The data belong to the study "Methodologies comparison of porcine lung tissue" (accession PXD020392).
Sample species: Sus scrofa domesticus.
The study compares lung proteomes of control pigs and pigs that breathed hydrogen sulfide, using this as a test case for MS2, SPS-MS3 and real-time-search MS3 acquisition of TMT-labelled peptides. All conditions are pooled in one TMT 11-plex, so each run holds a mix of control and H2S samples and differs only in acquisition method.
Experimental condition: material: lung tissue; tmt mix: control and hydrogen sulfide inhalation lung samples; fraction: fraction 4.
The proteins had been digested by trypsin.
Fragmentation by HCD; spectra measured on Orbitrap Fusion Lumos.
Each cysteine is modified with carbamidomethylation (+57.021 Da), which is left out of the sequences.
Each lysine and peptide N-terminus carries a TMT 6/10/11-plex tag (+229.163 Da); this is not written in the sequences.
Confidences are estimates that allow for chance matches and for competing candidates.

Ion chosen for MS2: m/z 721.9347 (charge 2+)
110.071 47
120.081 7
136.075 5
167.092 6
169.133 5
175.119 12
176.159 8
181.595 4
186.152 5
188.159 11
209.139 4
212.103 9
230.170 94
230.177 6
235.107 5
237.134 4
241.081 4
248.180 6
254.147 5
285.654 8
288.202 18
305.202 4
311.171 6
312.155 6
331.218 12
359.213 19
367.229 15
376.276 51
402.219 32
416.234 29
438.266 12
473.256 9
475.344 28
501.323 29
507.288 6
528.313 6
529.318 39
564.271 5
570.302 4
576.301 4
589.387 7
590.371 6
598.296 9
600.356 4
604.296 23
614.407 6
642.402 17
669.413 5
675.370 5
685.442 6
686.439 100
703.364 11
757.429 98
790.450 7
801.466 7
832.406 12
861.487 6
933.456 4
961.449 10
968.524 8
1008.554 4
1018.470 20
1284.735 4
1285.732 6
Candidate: EGLLDPNVK
Certainty: confident, 99%
Also possible: none close
PTMs: only the fixed ones
Calculated mass: 1441.8546 Da
Precursor error: +0.2 ppm
Explained intensity: 58%
Bonds covered: 8 of 8
Precursor neutral mass: 1441.855 Da
Stretches of unproven order: none
Annotated peaks:
| m/z | ion |
|---|---|
| 376.276 | y1 |
| 475.344 | y2 |
| 589.387 | y3 |
| 686.439 | y4 |
| 801.466 | y5 |
| 359.213 | b1 |
| 416.234 | b2 |
| 529.318 | b3 |
| 642.402 | b4 |
| 757.429 | b5 |
| 968.524 | b7 |
| 669.413 | y4-17 |
| 331.218 | a1 |
| 501.323 | a3 |
| 614.407 | a4 |
| 212.103 | internal PN |
| 311.171 | internal PNV |
| 230.170 | whole tag |